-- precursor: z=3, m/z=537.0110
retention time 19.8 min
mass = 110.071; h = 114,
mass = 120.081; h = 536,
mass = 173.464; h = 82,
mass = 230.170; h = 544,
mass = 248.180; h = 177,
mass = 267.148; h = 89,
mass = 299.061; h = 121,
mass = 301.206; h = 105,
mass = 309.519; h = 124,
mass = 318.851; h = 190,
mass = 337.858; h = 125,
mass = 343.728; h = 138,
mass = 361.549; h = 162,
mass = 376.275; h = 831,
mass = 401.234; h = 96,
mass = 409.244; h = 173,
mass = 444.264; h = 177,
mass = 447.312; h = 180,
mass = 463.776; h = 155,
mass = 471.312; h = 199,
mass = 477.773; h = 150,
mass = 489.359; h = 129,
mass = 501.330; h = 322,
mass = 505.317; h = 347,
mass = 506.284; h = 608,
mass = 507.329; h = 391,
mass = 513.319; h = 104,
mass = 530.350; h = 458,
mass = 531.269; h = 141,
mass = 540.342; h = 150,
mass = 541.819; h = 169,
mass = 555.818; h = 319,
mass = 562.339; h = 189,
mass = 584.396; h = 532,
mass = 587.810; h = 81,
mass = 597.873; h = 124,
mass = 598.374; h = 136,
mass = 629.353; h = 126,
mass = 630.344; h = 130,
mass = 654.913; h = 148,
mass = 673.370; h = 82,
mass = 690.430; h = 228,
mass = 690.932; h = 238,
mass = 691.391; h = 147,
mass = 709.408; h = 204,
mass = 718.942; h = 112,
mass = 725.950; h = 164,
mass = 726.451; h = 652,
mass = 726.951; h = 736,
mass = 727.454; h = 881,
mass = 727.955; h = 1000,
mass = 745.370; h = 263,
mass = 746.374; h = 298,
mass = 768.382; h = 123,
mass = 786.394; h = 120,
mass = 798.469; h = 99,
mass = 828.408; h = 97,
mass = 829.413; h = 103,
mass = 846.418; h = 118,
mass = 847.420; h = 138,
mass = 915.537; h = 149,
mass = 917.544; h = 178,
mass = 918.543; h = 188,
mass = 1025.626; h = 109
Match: unknown
Observed mass: 1608.011 Da

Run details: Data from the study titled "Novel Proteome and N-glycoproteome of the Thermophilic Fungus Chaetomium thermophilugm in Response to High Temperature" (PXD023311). Sample source (organism): Thermochaetoides thermophila. Conditions of this sample: strain: CGMCC 3.17990; material: mycelium; medium: CCM medium; time: 3 days growth; temperature: 30, 50 and 55 °C mixed in one TMT set; fraction: 6. The digestion used trypsin. Acquisition: HCD on Q Exactive Plus.